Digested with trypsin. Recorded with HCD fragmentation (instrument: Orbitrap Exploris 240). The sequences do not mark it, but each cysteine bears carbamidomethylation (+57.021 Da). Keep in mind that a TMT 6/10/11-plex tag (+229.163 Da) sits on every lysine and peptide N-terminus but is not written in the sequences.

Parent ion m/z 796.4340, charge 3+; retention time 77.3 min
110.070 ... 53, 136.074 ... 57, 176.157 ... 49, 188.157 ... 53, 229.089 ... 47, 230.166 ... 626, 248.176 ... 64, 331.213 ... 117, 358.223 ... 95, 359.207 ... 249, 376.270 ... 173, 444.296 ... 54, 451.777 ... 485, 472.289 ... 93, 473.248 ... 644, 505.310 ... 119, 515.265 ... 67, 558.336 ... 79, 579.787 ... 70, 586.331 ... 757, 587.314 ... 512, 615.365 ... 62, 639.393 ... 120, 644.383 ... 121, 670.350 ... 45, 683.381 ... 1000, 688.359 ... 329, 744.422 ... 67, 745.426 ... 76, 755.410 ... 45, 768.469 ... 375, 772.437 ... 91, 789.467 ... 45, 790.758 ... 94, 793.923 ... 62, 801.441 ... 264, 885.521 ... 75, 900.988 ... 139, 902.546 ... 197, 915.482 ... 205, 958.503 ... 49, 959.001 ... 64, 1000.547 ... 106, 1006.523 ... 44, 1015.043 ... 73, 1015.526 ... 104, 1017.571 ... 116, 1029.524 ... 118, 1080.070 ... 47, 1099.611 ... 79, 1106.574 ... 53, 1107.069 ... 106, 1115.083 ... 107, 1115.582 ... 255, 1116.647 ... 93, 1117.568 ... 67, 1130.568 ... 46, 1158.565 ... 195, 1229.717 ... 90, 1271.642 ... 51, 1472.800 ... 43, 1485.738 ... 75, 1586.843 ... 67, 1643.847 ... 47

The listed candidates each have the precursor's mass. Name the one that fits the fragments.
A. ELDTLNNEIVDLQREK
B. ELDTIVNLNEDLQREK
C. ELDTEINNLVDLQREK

Answer: A (ELDTLNNEIVDLQREK). b and y ions matched in the spectrum: 24 for A, 19 for B and 20 for C.

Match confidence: 99%
Ion assignments: 229.089 is internal-NN, 230.166 is tag ion, 359.207 is b1, 376.270 is y1, 444.296 is a2, 451.777 is y5++, 472.289 is b2, 505.310 is y2, 587.314 is b3, 615.365 is y8++, 644.383 is y3-NH3, 670.350 is b4-H2O, 688.359 is b4, 772.437 is y4-NH3, 789.467 is y4, 790.758 is prec-NH3+++, 793.923 is y11++, 801.441 is b5, 885.521 is y5-NH3, 900.988 is y13++, 902.546 is y5, 915.482 is b6, 958.503 is y14++, 959.001 is y14++ isotope, 1000.547 is y6-NH3, 1015.043 is y15++, 1017.571 is y6, 1029.524 is b7, 1099.611 is y7-NH3, 1116.647 is y7, 1130.568 is a8, 1158.565 is b8, 1229.717 is y8, 1271.642 is b9, 1472.800 is y10, 1485.738 is b11, 1586.843 is y11